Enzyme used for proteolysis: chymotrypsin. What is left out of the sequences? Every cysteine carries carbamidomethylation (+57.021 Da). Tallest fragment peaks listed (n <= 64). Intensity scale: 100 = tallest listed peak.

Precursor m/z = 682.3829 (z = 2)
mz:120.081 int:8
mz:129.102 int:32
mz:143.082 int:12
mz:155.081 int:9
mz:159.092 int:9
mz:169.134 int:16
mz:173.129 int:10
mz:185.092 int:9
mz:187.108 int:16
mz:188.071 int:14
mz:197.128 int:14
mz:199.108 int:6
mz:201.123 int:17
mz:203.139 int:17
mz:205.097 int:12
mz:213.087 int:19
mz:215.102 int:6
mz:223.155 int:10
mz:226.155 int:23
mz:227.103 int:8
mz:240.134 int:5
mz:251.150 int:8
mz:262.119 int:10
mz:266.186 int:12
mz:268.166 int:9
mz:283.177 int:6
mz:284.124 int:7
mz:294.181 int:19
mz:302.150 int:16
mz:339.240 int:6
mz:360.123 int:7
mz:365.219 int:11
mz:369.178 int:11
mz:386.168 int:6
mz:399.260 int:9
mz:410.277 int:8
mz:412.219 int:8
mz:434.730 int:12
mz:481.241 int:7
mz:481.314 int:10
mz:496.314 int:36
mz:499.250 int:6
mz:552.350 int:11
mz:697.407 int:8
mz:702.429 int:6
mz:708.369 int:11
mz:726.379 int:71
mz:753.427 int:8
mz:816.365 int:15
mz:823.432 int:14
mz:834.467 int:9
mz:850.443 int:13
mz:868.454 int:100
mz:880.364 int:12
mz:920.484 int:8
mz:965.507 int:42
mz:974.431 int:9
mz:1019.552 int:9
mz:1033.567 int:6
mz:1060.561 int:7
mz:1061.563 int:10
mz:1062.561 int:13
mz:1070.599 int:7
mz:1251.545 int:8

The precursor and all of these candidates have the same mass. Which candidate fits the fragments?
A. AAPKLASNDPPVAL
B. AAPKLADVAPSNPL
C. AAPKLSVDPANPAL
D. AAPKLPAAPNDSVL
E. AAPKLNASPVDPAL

Option A: AAPKLASNDPPVAL.

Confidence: 99%
Fragment assignments:
b(2) 143.082
y(2) 203.139
b(3) 240.134
internal PVA 268.166
internal PPV 294.181
internal PKL 339.240
internal PPVA 365.219
y(4) 399.260
internal APKL 410.277
b(9)^2 434.730
b(5) 481.314
y(5) 496.314
b(6) 552.350
b(8) 753.427
b(9)-H2O 850.443
b(9) 868.454
b(10) 965.507
b(11) 1062.561